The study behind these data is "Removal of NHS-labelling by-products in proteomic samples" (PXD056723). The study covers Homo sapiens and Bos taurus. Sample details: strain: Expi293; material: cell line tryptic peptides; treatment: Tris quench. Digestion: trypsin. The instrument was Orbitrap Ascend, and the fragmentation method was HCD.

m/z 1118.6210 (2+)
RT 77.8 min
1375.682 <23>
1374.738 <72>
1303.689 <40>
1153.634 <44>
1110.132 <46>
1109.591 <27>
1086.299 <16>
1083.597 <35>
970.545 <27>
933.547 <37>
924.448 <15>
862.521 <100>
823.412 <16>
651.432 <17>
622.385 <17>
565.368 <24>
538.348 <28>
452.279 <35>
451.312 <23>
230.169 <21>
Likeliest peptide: (+304.21)-FLGSGGFIGYAPNLSK(+304.21)
Match confidence: 99%
Molecular formula: C93[13C]14H164N20[15N]4O27
Monoisotopic mass: 2235.2549 Da
Error: -12.3 ppm
Matched intensity: 82%
Bonds covered: 10 of 15
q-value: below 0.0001
Precursor neutral mass: 2235.227 Da
Order not fixed by the main ion series: S4-F7, G9-Y10, P12-N13
Peak identities:
1375.682 <23> = unknown
1374.738 <72> = b11+
1303.689 <40> = b10+
1153.634 <44> = y8+
1110.132 <46> = precursor-NH3++
1109.591 <27> = unknown
1086.299 <16> = unknown
1083.597 <35> = b8+
970.545 <27> = b7+
933.547 <37> = y6+
924.448 <15> = unknown
862.521 <100> = y5+
823.412 <16> = unknown
651.432 <17> = y3+
622.385 <17> = b3+
565.368 <24> = b2+
538.348 <28> = y2+
452.279 <35> = b1+
451.312 <23> = y1+
230.169 <21> = unknown